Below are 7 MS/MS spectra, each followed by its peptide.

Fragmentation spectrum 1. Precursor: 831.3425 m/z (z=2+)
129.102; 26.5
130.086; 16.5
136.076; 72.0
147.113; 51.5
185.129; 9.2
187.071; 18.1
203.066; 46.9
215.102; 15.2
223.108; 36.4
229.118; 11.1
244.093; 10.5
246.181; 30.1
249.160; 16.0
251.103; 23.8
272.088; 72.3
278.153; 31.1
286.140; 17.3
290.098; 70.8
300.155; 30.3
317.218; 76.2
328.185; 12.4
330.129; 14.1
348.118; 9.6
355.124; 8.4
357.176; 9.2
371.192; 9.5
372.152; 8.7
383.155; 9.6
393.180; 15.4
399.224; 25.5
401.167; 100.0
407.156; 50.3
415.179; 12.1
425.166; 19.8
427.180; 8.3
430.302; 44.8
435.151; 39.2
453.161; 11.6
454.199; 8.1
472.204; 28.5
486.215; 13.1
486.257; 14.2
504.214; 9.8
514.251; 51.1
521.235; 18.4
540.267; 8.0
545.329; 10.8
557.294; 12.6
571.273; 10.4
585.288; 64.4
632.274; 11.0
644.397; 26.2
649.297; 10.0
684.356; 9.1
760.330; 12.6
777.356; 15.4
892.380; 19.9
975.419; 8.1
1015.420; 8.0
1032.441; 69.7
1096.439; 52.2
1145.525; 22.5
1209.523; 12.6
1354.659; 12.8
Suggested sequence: SDSYIGM[Oxidation]DQQQDMK
Estimated confidence: 99%
Calculated monoisotopic mass: 1660.6709 Da; Intensity explained: 46%; Bonds covered: 11 of 13; Precursor neutral mass: 1660.670 Da
Fragment ions: y1-H2O 129.10; y1-NH3 130.09; Imm-Y 136.08; y1 147.11; b2 203.07; b3-H2O 272.09; y2 278.15; b3 290.10; internal-DQQ 372.15; y3 393.18; a4 425.17; b4-H2O 435.15; b4 453.16; y4-NH3 504.21; y4 521.24; y5-NH3 632.27; y5 649.30; y6-NH3 760.33; y6 777.36; y7 892.38; y8-CH4SO 975.42; y9-CH4SO 1032.44; y9 1096.44; y10-CH4SO 1145.53; y10 1209.52

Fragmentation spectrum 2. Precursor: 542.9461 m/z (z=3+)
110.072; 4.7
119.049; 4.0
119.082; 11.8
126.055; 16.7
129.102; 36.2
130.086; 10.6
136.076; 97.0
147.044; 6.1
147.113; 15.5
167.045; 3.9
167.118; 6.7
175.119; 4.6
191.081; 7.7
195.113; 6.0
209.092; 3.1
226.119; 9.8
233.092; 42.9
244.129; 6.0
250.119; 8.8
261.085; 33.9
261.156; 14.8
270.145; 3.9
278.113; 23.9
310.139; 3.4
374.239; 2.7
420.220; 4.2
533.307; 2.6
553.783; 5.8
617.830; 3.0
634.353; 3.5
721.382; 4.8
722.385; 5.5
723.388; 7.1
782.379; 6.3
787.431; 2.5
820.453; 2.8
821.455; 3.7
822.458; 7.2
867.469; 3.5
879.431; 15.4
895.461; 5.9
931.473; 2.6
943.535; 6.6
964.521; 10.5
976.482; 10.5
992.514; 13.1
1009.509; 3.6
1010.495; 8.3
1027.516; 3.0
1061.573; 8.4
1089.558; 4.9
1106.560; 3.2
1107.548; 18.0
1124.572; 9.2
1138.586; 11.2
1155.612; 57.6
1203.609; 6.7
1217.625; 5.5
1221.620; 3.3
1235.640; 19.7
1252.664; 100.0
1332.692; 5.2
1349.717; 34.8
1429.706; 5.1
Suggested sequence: YNPPPDRPTTNLNK
Estimated confidence: 99%
Calculated monoisotopic mass: 1625.8162 Da; Intensity explained: 62%; Bonds covered: 8 of 13; Precursor neutral mass: 1625.816 Da
Fragment ions: y1-H2O 129.10; y1-NH3 130.09; Imm-Y 136.08; y1 147.11; internal-PP-CO 167.12; internal-PP 195.11; y2-NH3 244.13; a2 250.12; b2-NH3 261.09; y2 261.16; b2 278.11; internal-PPD 310.14; y3 374.24; y11-H2O++ 617.83; y7 787.43; y8 943.54; y10-NH3 1138.59; y10 1155.61; y11-NH3 1235.64; y11 1252.66; y12-NH3 1332.69; y12 1349.72

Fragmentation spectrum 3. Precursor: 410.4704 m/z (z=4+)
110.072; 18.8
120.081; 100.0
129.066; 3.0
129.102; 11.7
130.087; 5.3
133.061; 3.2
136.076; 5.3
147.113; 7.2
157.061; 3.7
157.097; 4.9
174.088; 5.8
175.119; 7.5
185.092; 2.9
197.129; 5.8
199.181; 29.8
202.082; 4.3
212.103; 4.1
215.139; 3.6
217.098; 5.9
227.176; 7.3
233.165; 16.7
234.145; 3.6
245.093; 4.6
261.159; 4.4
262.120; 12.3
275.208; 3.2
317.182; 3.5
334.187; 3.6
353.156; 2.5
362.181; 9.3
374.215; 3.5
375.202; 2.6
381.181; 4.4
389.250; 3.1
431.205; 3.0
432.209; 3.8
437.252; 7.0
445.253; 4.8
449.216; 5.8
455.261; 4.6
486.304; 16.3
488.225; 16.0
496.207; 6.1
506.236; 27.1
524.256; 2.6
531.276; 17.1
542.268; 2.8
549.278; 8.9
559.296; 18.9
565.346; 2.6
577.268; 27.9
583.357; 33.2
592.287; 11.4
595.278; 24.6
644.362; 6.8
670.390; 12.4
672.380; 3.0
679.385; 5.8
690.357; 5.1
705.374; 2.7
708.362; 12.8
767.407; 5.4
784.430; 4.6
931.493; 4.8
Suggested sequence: ELHSGALFNSPPNKK
Estimated confidence: 99%
Calculated monoisotopic mass: 1637.8526 Da; Intensity explained: 66%; Bonds covered: 9 of 14; Precursor neutral mass: 1637.852 Da
Fragment ions: Imm-H 110.07; Imm-F 120.08; internal-GA 129.07; y1-H2O 129.10; y1-NH3 130.09; y1 147.11; internal-SP-CO 157.10; internal-NS-CO 174.09; internal-SP 185.09; internal-NS 202.08; internal-PN 212.10; a2 215.14; internal-LF-CO 233.17; internal-LF 261.16; internal-FN 262.12; y2 275.21; internal-HSGA 353.16; b3-H2O 362.18; internal-LFN 375.20; y3 389.25; internal-PPNK 437.25; b4-H2O 449.22; y4 486.30; b5-H2O 506.24; b6-H2O 577.27; y5 583.36; b6 595.28; y6 670.39; b7-H2O 690.36; b7 708.36; y7-NH3 767.41; y7 784.43; y8 931.49

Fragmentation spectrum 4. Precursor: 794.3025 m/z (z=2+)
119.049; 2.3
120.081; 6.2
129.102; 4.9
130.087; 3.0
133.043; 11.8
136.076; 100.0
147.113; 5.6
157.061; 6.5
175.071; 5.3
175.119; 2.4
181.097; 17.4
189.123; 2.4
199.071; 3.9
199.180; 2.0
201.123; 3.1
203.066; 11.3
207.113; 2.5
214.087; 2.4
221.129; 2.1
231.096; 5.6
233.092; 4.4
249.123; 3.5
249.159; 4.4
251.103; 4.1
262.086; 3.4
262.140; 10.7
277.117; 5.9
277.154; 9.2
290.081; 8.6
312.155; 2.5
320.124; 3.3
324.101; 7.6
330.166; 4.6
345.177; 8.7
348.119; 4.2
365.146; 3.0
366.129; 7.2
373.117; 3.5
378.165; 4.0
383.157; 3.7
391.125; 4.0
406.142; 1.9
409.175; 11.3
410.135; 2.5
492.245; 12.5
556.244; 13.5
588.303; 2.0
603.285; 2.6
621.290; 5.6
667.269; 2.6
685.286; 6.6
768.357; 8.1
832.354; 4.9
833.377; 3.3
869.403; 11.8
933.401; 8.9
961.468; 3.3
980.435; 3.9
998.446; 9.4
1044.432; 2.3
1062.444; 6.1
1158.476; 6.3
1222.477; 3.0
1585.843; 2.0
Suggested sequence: SDYC[Carbamidomethyl]ETFEFM[Oxidation]DK
Estimated confidence: 99%
Calculated monoisotopic mass: 1586.5905 Da; Intensity explained: 77%; Bonds covered: 10 of 11; Precursor neutral mass: 1586.590 Da
Fragment ions: Imm-F 120.08; y1-H2O 129.10; y1-NH3 130.09; Imm-C(cam) 133.04; Imm-Y 136.08; y1 147.11; a2 175.07; b2 203.07; internal-TF-CO 221.13; internal-ET 231.10; internal-TF 249.12; internal-C[Carbamidomethyl]E-CO 262.09; y2 262.14; internal-FE 277.12; internal-C[Carbamidomethyl]E 290.08; internal-YC[Carbamidomethyl] 324.10; y3-CH4SO 345.18; b3-H2O 348.12; b3 366.13; internal-C[Carbamidomethyl]ET-H2O 373.12; internal-ETF 378.17; internal-C[Carbamidomethyl]ET 391.13; y3 409.18; internal-FM[Oxidation]D 410.14; y4-CH4SO 492.25; y4 556.24; y5-CH4SO 621.29; y5-H2O 667.27; y5 685.29; y6-CH4SO 768.36; y6 832.35; y7-CH4SO 869.40; y7 933.40; y8-CH4SO 998.45; y8-H2O 1044.43; y8 1062.44; y9-CH4SO 1158.48; y9 1222.48

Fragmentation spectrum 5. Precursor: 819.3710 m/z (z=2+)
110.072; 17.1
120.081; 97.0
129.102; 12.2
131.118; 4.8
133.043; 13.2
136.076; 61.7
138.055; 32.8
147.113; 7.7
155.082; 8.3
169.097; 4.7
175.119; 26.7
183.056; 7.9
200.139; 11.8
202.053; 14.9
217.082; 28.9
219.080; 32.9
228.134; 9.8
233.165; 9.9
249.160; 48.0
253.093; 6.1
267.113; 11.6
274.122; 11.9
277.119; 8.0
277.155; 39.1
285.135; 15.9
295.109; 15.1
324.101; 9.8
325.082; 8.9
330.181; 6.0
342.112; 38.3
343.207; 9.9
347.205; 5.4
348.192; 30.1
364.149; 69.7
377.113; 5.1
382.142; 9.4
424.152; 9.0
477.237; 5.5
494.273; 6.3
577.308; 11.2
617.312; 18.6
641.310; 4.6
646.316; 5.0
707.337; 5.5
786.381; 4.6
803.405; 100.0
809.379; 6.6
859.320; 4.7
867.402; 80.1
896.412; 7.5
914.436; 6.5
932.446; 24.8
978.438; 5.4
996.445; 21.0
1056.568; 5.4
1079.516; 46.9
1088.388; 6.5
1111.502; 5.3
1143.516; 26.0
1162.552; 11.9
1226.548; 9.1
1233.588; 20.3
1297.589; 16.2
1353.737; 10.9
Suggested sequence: LYAM[Oxidation]FEPEM[Oxidation]FATR
Estimated confidence: 99%
Calculated monoisotopic mass: 1636.7266 Da; Intensity explained: 56%; Bonds covered: 9 of 12; Precursor neutral mass: 1636.727 Da
Fragment ions: Imm-F 120.08; Imm-Y 136.08; y1 175.12; a2 249.16; b2 277.16; b3-H2O 330.18; y3 347.21; b3 348.19; internal-YAM[Oxidation] 382.14; internal-M[Oxidation]FE 424.15; y4 494.27; y5-CH4SO 577.31; y5 641.31; b6-CH4SO 707.34; y7-CH4SO 803.41; y7 867.40; y8-CH4SO 932.45; y8-H2O 978.44; y8 996.45; y9-CH4SO 1079.52; y9 1143.52; y10-CH4SO 1226.55; y11-CH4SO 1297.59

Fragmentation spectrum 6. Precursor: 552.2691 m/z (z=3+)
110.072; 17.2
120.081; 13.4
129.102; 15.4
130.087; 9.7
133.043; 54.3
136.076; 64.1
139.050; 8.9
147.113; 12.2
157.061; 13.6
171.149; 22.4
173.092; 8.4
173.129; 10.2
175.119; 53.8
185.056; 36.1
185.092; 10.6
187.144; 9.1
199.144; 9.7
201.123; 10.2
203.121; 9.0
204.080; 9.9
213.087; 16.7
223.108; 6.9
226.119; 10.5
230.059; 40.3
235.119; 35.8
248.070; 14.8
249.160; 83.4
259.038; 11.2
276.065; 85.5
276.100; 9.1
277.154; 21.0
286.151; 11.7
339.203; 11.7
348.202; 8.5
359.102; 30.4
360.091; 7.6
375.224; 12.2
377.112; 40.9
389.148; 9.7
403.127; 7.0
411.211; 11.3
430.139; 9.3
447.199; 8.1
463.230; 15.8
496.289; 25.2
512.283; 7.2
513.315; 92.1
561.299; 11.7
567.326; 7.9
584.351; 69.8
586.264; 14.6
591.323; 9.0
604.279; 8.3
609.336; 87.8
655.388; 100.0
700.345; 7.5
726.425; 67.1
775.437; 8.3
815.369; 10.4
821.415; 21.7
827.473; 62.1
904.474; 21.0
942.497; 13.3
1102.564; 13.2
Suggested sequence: AGM[Oxidation]QTVMVPDPHLDK
Estimated confidence: 85%
Calculated monoisotopic mass: 1653.7855 Da; Intensity explained: 15%; Bonds covered: 7 of 14; Precursor neutral mass: 1653.785 Da
Fragment ions: Imm-H 110.07; y1-H2O 129.10; y1-NH3 130.09; y1 147.11; b3 276.10; y3 375.22; y7++ 411.21; y4 512.28; b6-H2O 586.26; y5-H2O 591.32; b6 604.28; y5 609.34; y7 821.42

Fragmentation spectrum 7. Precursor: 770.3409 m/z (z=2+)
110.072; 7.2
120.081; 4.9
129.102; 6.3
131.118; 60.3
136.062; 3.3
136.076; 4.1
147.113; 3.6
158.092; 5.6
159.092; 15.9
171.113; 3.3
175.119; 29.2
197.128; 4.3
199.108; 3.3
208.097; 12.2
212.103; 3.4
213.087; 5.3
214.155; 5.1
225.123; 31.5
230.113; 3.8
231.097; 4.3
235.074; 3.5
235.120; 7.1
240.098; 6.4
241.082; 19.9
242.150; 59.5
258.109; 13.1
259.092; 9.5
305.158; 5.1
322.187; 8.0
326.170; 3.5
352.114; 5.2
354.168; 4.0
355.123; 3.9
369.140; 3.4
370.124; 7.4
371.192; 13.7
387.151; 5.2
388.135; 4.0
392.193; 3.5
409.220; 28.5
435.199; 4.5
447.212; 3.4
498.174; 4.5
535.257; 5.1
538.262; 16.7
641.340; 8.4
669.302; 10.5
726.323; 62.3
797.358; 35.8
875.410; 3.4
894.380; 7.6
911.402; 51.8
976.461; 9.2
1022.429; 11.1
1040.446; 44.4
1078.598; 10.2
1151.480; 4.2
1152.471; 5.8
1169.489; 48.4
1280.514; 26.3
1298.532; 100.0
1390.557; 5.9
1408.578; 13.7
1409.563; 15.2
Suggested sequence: LQEEENAGMESFR
Estimated confidence: 99%
Calculated monoisotopic mass: 1538.6671 Da; Intensity explained: 78%; Bonds covered: 11 of 12; Precursor neutral mass: 1538.667 Da
Fragment ions: Imm-F 120.08; y1-NH3 158.09; y1 175.12; a2 214.16; b2-NH3 225.12; internal-QE-CO 230.11; internal-EE-CO 231.10; internal-QE-H2O 240.10; internal-EE-H2O 241.08; b2 242.15; internal-QE 258.11; internal-EE 259.09; y2-NH3 305.16; y2 322.19; b3-NH3 354.17; internal-QEE-H2O 369.14; internal-EEE-H2O 370.12; b3 371.19; internal-QEE 387.15; internal-EEE 388.14; y3-NH3 392.19; y3 409.22; y4 538.26; y5 669.30; y6 726.32; y7 797.36; y8-NH3 894.38; y8 911.40; y9-H2O 1022.43; y9 1040.45; y10-H2O 1151.48; y10-NH3 1152.47; y10 1169.49; y11-H2O 1280.51; y11 1298.53; y12-H2O 1408.58; y12-NH3 1409.56

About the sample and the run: Organisms in this study: Spodoptera frugiperda and Trichoplusia ni. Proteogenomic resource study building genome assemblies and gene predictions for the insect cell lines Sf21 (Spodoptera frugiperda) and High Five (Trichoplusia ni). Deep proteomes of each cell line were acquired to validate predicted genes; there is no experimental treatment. Protease for the digest: trypsin. Charge deconvolution was applied to those fragments whose charge was readable.